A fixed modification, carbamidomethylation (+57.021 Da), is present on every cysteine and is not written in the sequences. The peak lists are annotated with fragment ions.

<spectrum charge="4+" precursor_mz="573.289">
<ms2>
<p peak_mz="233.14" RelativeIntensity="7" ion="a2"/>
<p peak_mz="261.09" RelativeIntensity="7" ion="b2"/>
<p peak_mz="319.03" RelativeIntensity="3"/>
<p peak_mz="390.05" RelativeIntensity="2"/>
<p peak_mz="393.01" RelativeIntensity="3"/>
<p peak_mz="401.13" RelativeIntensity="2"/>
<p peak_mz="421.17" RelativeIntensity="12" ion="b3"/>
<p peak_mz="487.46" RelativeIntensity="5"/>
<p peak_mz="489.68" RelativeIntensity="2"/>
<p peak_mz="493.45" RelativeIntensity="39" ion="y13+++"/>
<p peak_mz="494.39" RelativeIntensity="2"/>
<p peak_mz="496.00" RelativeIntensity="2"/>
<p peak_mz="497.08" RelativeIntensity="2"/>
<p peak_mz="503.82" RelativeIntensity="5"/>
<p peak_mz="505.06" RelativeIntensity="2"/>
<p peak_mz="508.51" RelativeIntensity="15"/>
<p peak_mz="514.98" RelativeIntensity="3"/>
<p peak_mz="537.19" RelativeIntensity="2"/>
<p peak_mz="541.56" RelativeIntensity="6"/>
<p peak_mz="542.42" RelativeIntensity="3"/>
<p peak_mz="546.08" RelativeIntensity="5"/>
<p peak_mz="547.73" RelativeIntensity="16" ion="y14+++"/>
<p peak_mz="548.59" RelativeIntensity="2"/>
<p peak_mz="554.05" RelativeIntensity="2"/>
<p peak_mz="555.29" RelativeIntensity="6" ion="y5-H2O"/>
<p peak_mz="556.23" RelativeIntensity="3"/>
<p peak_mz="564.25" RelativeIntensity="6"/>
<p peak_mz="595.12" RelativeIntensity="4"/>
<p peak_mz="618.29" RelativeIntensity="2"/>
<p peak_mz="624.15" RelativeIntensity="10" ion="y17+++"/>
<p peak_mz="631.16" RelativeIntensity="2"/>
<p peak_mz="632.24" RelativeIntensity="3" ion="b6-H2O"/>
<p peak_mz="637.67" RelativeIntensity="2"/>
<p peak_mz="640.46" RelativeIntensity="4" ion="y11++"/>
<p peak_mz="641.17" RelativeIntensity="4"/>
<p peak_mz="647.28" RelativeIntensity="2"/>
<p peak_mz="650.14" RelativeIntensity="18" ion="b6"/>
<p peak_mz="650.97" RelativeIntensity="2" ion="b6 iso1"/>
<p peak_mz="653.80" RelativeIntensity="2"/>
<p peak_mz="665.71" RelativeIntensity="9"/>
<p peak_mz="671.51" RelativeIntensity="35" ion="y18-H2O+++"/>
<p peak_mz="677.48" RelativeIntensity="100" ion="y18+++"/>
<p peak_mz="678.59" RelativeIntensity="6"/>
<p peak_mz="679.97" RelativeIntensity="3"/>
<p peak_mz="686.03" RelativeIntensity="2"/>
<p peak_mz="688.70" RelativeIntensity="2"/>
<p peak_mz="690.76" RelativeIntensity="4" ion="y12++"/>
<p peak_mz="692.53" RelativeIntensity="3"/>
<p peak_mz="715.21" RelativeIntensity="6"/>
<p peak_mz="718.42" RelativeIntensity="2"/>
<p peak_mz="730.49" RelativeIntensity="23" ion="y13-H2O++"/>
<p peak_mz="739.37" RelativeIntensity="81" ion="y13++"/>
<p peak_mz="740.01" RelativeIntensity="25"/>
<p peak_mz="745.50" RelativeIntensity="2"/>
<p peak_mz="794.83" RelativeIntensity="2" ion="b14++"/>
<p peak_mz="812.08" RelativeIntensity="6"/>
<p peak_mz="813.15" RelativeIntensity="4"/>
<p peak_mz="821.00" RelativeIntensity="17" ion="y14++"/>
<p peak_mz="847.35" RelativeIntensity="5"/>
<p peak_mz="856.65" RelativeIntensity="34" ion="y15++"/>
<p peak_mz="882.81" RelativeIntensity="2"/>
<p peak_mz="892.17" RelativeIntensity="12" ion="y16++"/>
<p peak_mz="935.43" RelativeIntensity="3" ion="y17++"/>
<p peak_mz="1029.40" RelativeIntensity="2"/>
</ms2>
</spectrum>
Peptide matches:
* FLCSAAYPTIHDIVEHFAAK: 0.99
Formula: C106H156N26O29S
Calculated monoisotopic mass: 2289.1252 Da
Observed mass: 2289.127 Da

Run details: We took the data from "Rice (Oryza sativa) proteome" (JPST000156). Sample from Oryza sativa. The sample: material: undifferentiated cultured cells; extract: tryptic digest; fraction: IEF fraction 4. Peptides were generated by digestion with trypsin. The instrument used was LTQ Orbitrap. Low-resolution MS/MS; allow 0.5 m/z on fragment masses.